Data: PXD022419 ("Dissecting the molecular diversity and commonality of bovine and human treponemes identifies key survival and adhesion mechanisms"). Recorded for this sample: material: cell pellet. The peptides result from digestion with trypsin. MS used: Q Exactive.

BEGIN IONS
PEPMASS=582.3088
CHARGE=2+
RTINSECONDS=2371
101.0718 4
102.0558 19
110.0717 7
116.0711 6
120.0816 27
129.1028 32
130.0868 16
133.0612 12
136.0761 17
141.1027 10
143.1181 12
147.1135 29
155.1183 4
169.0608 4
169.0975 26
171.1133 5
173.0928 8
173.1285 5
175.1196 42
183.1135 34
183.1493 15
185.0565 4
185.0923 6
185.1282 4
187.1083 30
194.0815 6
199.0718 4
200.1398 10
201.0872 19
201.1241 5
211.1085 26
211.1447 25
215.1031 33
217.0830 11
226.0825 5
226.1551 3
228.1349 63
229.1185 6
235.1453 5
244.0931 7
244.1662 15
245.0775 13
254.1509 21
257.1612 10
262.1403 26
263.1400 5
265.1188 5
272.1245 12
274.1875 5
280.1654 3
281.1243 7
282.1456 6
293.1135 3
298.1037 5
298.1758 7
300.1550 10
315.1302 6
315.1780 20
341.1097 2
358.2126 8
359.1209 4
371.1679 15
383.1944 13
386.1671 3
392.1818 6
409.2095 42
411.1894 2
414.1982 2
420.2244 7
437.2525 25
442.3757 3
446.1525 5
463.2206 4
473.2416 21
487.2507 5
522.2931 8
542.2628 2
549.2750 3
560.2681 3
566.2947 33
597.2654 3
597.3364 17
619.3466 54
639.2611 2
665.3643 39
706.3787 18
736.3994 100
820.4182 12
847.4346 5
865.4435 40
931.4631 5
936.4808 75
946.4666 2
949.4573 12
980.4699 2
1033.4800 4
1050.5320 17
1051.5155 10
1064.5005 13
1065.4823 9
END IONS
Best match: LNAEAVEYVR (very high)
Mods: none | Precursor error: +4.1 ppm | Explained intensity: 40% | Cleavages seen: 9 of 9 | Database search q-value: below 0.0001 | Neutral mass: 1162.603 Da
Fragment matches:
  175.1196 y1 +R
  274.1875 y2 +V
  437.2525 y3 +Y
  566.2947 y4 +E
  665.3643 y5 +V
  736.3994 y6 +A
  865.4435 y7 +E
  936.4808 y8 +A
  1050.5320 y9 +N
  228.1349 b2 +LN
  257.1612 y2-NH3
  420.2244 y3-NH3
  847.4346 y7-H2O
  211.1085 b2-NH3
  282.1456 b3-NH3
  411.1894 b4-NH3
  200.1398 a2
  272.1245 internal-AEA
  300.1550 internal-EAV
  315.1302 internal-NAE
  386.1671 internal-NAEA
  392.1818 internal-VEY
  463.2206 internal-AVEY
  102.0558 E immonium
  136.0761 Y immonium
Another precursor seems to contribute: VDENSPLFDK (2+), giving y1 147.1135, b2 215.1031, y2 262.1403, y3 409.2095, y4 522.2931, y5 619.3466, y6 706.3787, y7 820.4182